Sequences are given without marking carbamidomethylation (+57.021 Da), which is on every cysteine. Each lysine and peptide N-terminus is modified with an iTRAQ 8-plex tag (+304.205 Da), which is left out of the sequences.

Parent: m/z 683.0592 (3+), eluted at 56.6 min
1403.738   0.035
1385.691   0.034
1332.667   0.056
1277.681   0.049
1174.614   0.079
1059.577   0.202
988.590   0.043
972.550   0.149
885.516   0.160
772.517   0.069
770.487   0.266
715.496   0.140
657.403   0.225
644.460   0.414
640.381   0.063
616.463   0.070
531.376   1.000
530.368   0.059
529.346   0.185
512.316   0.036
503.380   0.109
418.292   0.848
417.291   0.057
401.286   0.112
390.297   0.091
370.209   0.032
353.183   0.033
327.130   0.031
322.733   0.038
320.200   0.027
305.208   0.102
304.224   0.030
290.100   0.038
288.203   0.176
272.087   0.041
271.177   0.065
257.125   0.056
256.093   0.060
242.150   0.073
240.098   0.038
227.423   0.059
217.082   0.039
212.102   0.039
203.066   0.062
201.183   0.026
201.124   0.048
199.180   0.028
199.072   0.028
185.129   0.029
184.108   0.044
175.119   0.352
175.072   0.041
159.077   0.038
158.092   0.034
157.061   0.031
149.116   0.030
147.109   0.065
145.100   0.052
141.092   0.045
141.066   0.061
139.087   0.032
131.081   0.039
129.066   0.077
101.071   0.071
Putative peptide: LLIAGTDSSDLQQILR [99%]
Mods: only the fixed ones
Formula: C82[13C]7H155N24[15N]O29
Backbone bonds with an ion: 15 of 15
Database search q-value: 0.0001
Annotation: 175.12 y1, 288.20 y2, 401.29 y3, 529.35 y4, 657.40 y5, 770.49 y6, 885.52 y7, 972.55 y8, 1059.58 y9, 1174.61 y10, 1332.67 y12, 1403.74 y13, 418.29 b1, 531.38 b2, 644.46 b3, 715.50 b4, 772.52 b5, 988.59 b7, 1277.68 b10, 158.09 y1-NH3, 271.18 y2-NH3, 512.32 y4-NH3, 640.38 y5-NH3, 1385.69 y13-H2O, 390.30 a1, 503.38 a2, 616.46 a3, 129.07 int. AG, 131.08 int. GT-CO, 141.07 int. GT-H2O, 157.06 int. SS-H2O, 159.08 int. GT, 175.07 int. SS, 185.13 int. IA, 199.07 int. TD-H2O, 203.07 int. DS, 217.08 int. TD, 242.15 int. LQ, 257.13 int. QQ, 272.09 int. DSS-H2O, 290.10 int. DSS, 370.21 int. LQQ, 101.07 imm. Q

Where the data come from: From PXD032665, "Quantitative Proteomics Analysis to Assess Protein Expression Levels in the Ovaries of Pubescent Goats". Sampled organism(s): Capra hircus. Conditions of this sample: strain: Anhui white goat; material: ovary; itraq mix: prepubertal and pubertal ovaries. Proteins were proteolysed with trypsin. Acquisition was done on Q Exactive HF.